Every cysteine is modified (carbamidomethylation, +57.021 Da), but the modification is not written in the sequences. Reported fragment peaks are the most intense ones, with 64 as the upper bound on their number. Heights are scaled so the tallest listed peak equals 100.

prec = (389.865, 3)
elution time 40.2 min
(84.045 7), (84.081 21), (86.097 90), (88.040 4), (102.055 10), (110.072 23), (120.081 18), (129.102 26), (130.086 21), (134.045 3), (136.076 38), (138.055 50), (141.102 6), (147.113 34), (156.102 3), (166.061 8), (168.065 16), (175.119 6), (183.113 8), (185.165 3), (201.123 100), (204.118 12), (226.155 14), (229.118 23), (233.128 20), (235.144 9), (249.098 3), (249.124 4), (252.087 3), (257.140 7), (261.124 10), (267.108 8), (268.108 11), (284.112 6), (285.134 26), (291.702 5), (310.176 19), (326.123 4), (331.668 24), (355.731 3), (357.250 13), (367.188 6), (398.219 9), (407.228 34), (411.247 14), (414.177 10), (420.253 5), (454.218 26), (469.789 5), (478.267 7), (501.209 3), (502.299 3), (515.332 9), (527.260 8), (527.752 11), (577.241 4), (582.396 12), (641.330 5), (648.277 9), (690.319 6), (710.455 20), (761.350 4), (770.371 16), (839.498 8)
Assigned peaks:
147.113 → y1
310.176 → y2
407.228 → y3
204.118 → y3(2+)
478.267 → y4
641.330 → y5
770.371 → y6
454.218 → y7(2+)
527.752 → y8(2+)
398.219 → b3
527.260 → b4
690.319 → b5
129.102 → y1-H2O
130.086 → y1-NH3
414.177 → internal-FHE
501.209 → internal-HEYA
577.241 → internal-FHEY
84.045 → imm(E-H2O)
84.081 → imm(K-NH3)
86.097 → imm(L/I)
102.055 → imm(E)
110.072 → imm(H)
120.081 → imm(F)
136.076 → imm(Y)
Match: LFHEYAPYK
Est. probability: 0.99
Modifications: none | Elemental formula: C58H78N12O14 | Calculated monoisotopic mass: 1166.5760 Da | Bonds covered: 8 of 8 | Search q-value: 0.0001 | Protein match: Large ribosomal subunit assembly factor BipA (typA, A0ABX6EGF6) | Order taken from the database: none
Likely interfering peptide: DLVEGAPKPIK [z=3] - b2 229.118, y3 357.250, y5 582.396, y7 710.455, y8 839.498

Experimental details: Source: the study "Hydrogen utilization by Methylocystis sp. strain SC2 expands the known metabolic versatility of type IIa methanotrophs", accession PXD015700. The sample was prepared from Methylocystis hydrogenophila. Conditions of this sample: strain: SC2; material: cells. Enzymatic digestion was performed using trypsin. Mass spectrometer used: Q Exactive.